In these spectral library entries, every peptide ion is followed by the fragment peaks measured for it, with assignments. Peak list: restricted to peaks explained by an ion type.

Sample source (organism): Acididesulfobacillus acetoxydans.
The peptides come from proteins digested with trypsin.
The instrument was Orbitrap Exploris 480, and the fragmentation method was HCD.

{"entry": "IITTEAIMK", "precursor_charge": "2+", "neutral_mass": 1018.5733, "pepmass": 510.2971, "msms": [[793.417, 999, "y(7)"], [129.103, 906, "y(1)-H2O"], [199.182, 799, "a(2)"], [102.055, 246, "Imm-E"], [906.498, 236, "y(8)"], [227.178, 162, "b(2)"], [445.249, 157, "y(4)-NH3"], [692.367, 140, "y(6)"], [278.155, 121, "y(2)"], [147.114, 91, "y(1)"], [591.326, 89, "y(5)"], [462.276, 68, "y(4)"], [130.087, 68, "y(1)-NH3"], [444.753, 56, "y(8)-H2O++"], [391.238, 53, "y(3)"]]}
Estimated confidence: 99%